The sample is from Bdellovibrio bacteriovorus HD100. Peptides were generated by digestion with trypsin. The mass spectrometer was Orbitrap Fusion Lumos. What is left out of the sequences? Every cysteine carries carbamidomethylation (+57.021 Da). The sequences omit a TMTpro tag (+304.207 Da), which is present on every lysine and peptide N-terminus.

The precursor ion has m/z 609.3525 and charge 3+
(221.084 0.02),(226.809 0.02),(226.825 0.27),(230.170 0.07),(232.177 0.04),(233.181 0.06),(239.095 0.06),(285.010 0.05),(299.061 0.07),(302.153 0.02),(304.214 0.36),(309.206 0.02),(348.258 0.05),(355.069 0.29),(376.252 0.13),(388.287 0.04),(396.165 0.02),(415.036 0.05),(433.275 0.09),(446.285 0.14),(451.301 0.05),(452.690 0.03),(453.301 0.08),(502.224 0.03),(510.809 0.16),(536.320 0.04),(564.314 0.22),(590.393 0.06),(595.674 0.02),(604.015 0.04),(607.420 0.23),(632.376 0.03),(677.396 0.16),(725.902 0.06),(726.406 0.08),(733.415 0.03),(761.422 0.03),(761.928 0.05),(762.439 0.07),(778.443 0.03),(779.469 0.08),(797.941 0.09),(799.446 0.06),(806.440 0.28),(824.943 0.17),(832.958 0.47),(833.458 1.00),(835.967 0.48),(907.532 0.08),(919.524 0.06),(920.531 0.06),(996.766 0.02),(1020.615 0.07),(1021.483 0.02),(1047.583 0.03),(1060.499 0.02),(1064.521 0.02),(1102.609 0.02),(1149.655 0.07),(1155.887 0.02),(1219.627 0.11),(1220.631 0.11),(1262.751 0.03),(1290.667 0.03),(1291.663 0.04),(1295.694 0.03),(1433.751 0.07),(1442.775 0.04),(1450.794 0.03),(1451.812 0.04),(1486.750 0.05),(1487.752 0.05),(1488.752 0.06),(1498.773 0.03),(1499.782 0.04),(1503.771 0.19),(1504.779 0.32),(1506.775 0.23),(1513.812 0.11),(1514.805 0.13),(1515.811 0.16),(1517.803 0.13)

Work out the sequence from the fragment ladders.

With m/z 609.3525 and charge 3+, the precursor has a neutral mass of 1825.036 Da.

y ladder, read from the C-terminal end, beginning with water plus a proton (19.018):
y2 607.420: +588.402 = a gap consistent with K(+304.21) + R
y4 779.469: +172.049 = a gap consistent with D + G
y5 907.532: +128.063 = Q
y6 1020.615: +113.083 = L/I
y7 1149.655: +129.040 = E
y? 1450.794: +301.139 = residues left unassigned
Step from the final y ion to the whole peptide (MH+): 375.25 = A with the terminal +304.21

b series, N-terminal residue first, counted from a proton (1.007):
b1 376.252: +375.245 = A with the terminal +304.21
b2 433.275: +57.023 = G
b3 564.314: +131.039 = M
b4 677.396: +113.082 = L/I
b5 806.440: +129.044 = E
b6 919.524: +113.084 = L/I
b7 1047.583: +128.059 = Q
b9 1219.627: +172.044 = a gap consistent with D + G
Interval from the last b ion to the full peptide (MH+ less H2O): 588.41 = a gap consistent with K(+304.21) + R

That gives AGMLELQ[gap 172.044][gap 588.402]; these steps do not settle the rest. Read L as L or I.

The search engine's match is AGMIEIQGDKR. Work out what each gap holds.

The gap of 172.044 is GD, calculated 172.048.
The gap of 588.402 is K[TMTpro]R, calculated 588.403.
Whole peptide: calculated 1825.038 Da, measured 1825.036.

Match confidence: 0.99
Matched peaks: internal GMI (302.153) | y2++ (304.214) | a1+ (348.258) | b1+ (376.252) | b2+ (433.275) | y6++ (510.809) | a3+ (536.320) | b3+ (564.314) | y2-NH3+ (590.393) | y2+ (607.420) | b4+ (677.396) | y10++ (725.902) | y10++ isotope (726.406) | internal QGDK (733.415) | y4-NH3+ (762.439) | a5+ (778.443) | y4+ (779.469) | b5+ (806.440) | y5+ (907.532) | b6+ (919.524) | b6+ isotope (920.531) | y6+ (1020.615) | b7+ (1047.583) | y7+ (1149.655) | b9+ (1219.627) | b9+ isotope (1220.631) | y10+ (1450.794)